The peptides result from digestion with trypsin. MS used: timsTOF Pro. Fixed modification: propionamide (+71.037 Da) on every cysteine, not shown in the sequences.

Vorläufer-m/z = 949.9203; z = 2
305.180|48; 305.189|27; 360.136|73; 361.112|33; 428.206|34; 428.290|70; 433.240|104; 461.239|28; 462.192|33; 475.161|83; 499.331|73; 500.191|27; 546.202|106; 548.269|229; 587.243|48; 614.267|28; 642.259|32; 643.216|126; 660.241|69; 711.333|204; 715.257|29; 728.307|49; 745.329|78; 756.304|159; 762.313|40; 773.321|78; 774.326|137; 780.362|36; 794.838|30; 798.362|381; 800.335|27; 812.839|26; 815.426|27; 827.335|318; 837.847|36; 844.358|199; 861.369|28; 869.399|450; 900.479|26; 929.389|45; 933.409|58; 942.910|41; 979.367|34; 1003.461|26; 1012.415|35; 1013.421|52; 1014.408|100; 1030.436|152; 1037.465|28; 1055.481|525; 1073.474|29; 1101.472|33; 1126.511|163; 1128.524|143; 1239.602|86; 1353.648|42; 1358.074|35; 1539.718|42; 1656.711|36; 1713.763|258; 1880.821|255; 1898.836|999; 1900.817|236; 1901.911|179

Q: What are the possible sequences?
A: GQCGENLAWASYDQTGK
Confidence: 99%

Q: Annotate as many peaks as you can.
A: prec (1898.836), y9 (1055.481), y8 (869.399), y7 (798.362), b8-NH3 (827.335), y15 (1713.763), y5 (548.269), y6 (711.333), b8 (844.358), y10 (1126.511), b7-NH3 (756.304), b9 (1030.436), b6-NH3 (643.216), b5 (546.202), y4 (433.240), y11 (1239.602), int. CGEN (475.161), b7 (773.321), a7 (745.329), b3 (360.136), b6 (660.241), b9-NH3 (1013.421), y3 (305.180), y14 (1539.718), y12 (1353.648), y7-H2O (780.362), b9-H2O (1012.415), b10 (1101.472), y9-H2O (1037.465)

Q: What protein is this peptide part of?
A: Golgi-associated plant pathogenesis-related protein 1 (GLIPR2, Q9H4G4), residues 61 to 77.

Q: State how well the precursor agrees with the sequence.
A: Calculated m/z 949.9205 implies an error of -0.2 ppm.

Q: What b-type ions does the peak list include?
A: b3, b5, b6, b7, b8, b9 and b10.